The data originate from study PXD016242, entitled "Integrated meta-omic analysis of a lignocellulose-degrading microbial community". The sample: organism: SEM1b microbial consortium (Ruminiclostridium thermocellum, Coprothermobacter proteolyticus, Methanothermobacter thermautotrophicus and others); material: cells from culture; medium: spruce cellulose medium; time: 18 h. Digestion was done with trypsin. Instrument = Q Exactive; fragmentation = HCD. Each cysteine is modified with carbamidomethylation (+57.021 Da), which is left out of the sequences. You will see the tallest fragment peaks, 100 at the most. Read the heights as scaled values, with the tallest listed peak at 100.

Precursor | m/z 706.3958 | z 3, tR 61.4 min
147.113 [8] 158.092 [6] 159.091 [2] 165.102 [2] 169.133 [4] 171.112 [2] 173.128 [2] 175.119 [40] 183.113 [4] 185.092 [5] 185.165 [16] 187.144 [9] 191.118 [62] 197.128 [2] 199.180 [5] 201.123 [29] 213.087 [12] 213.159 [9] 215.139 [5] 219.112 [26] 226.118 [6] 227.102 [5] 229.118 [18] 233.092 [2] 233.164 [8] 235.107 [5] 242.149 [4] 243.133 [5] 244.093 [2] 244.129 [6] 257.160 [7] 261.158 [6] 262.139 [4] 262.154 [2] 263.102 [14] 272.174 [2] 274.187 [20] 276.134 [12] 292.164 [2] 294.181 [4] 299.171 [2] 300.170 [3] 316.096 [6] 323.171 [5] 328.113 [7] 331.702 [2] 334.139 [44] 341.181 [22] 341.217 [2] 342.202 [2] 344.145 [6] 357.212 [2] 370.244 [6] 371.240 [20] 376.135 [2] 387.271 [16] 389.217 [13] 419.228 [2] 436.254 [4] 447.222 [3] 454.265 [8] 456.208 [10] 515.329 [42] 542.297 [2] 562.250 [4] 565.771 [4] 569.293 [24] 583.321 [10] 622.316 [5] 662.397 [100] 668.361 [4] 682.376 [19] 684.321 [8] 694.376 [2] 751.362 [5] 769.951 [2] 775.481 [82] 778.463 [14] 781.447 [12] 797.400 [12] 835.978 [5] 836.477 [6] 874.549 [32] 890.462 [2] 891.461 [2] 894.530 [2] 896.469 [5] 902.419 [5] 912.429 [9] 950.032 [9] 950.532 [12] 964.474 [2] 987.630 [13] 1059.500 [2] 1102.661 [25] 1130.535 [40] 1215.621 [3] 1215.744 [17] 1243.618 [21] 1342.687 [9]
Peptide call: AFDIDPDKLDIVIFQLVR - 0.99
PTMs: none; Theoretical neutral mass: 2116.1568 Da; Error: +4.1 ppm; Share of listed intensity explained: 82%; Cleavages seen: 14 of 17; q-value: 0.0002; Source protein: Arginine--tRNA ligase (argS, A3DGS4); Organism: Acetivibrio thermocellus
Peak assignments: y1-NH3 = 158.092, y1 = 175.119, internal-DP-CO = 185.092, internal-IV-CO = 185.165, a2 = 191.118, internal-DI-CO = 201.123, internal-DP = 213.087, internal-IV = 213.159, b2 = 219.112, internal-DI = 229.118, internal-IF-CO = 233.164, internal-FD-CO = 235.107, internal-QL = 242.149, internal-DK = 244.129, y2-NH3 = 257.160, internal-IF = 261.158, internal-FD = 263.102, y2 = 274.187, internal-FQ = 276.134, internal-DPD = 328.113, y5²⁺ = 331.702, b3 = 334.139, internal-PDK = 341.181, internal-QLV = 341.217, internal-LDI = 342.202, internal-DID = 344.145, internal-DKL = 357.212, y3-NH3 = 370.244, y3 = 387.271, internal-IFQ = 389.217, a4 = 419.228, b4 = 447.222, internal-PDKL = 454.265, internal-DPDK = 456.208, y4 = 515.329, b5 = 562.250, b10²⁺ = 565.771, internal-PDKLD = 569.293, b11²⁺ = 622.316, y5 = 662.397, internal-PDKLDI = 682.376, y13-NH3²⁺ = 769.951, y6 = 775.481, y13²⁺ = 778.463, y14²⁺ = 835.978, y14²⁺ 13C = 836.477, y7 = 874.549, b8 = 902.419, y16²⁺ = 950.032, y16²⁺ 13C = 950.532, y8 = 987.630, y9 = 1102.661, b10 = 1130.535, a11 = 1215.621, y10 = 1215.744, b11 = 1243.618, b12 = 1342.687